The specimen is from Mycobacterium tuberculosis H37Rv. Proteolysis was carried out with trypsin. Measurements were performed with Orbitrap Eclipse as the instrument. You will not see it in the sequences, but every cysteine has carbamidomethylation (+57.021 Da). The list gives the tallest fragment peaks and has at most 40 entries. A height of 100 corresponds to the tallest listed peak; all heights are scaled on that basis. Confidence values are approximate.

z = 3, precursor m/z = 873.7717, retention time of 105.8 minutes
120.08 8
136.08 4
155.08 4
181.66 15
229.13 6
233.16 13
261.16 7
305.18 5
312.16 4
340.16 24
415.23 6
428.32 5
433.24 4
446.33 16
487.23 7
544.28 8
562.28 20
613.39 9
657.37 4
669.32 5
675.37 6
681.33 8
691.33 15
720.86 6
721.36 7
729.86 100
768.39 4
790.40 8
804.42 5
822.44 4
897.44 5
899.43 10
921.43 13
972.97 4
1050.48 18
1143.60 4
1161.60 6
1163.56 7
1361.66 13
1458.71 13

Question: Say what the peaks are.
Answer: y3 = 305.18 | y6 = 691.33 | y7 = 790.40 | y8 = 921.43 | y9 = 1050.48 | y10 = 1163.56 | y12 = 1361.66 | y12^2 = 681.33 | y13 = 1458.71 | y13^2 = 729.86 | y17^2 = 899.43 | y18^2 = 972.97 | b2 = 261.16 | b4 = 433.24 | b5 = 562.28 | b6 = 675.37 | b7 = 822.44 | b11 = 1161.60 | y4-18 = 415.23 | y13-18^2 = 720.86 | b5-18 = 544.28 | b6-18 = 657.37 | b7-18 = 804.42 | b11-18 = 1143.60 | a2 = 233.16 | int. PG = 155.08 | int. PGGQ = 340.16 | F immonium = 120.08 | y13-18^2 iso1 = 721.36

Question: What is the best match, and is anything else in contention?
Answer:
  FIATEIFPGGQPPTIEMVEEQSAK: very strong, 99%

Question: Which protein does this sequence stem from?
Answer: Cyclopropane mycolic acid synthase MmaA2 (mmaA2, Q79FX6), residues 194 to 217.

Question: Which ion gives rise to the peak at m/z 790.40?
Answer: That's y7 at m/z 790.40, in other words the last 7 residues (VEEQSAK), charge 1+.

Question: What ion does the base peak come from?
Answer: m/z 729.86 = y13^2; the last 13 residues (PPTIEMVEEQSAK), charge 2+.